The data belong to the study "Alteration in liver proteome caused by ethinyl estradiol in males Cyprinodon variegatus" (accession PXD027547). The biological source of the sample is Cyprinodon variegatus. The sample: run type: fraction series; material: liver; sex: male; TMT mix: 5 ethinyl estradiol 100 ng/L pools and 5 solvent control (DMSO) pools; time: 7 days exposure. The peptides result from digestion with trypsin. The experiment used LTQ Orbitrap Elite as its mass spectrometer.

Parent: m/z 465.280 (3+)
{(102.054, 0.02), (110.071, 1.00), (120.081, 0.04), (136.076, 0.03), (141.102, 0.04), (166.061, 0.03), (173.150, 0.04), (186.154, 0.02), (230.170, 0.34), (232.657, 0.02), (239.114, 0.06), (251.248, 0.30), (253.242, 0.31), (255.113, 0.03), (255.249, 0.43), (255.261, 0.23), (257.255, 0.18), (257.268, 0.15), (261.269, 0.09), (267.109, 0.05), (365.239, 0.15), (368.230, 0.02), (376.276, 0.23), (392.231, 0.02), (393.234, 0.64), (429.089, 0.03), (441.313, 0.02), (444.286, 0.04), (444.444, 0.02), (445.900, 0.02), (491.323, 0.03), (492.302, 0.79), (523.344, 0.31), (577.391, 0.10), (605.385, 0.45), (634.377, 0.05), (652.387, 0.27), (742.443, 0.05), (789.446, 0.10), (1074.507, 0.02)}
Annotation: y1+ at 376.276, y2+ at 523.344, y3+ at 652.387, y4+ at 789.446, b1+ at 393.234, b2+ at 492.302, b3+ at 605.385, b4+ at 742.443, y3-H2O+ at 634.377, a1+ at 365.239, a3+ at 577.391, int. HE-CO at 239.114, int. HE at 267.109, immonium E at 102.054, immonium H at 110.071, immonium F at 120.081, immonium Y at 136.076, intact tag at 230.170
Candidate sequences:
1. (+229.16)-YVIHEFK(+229.16)	very strong
Modifications: a TMT 6/10/11-plex tag on the N-terminus and a TMT 6/10/11-plex tag on K7 | Elemental formula: C62[13C]8H106N12[15N]2O15 | Monoisotopic mass: 1392.8171 Da | Explained intensity: 69% | Backbone bonds with an ion: 6 of 6 | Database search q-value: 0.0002 | Source protein: Isocitrate dehydrogenase [NADP] (A0A3Q2C9H4) | Location: 166-172 | Organism: Cyprinodon variegatus | Order not shown by the fragments: none